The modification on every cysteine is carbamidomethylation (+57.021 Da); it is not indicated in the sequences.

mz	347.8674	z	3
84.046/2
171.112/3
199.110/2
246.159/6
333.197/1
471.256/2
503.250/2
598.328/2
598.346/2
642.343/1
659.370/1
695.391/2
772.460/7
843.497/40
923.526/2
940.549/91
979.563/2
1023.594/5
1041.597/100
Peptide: TPALRQEAR
Reliability: 99%
PTMs: none | Chemical formula: C43H76N16O14 | Calculated monoisotopic mass: 1040.5727 Da | Share of listed intensity explained: 95% | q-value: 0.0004 | Organism: Xenopus laevis | Precursor neutral mass: 1040.580 Da | Order not fixed by the main ion series: Q6-E7, A8-R9
Annotated peaks: precursor 1041.597, y8 940.549, y7 843.497, y6 772.460, y2 246.159, a2 171.112, internal-PALRQE 695.391, y8-NH3 923.526, b2 199.110, y4 503.250, E-H2O immonium 84.046, y5 659.370, y5-NH3 642.343

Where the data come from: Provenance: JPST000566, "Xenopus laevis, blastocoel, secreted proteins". Origin (species): Xenopus laevis. The proteins were cleaved with trypsin.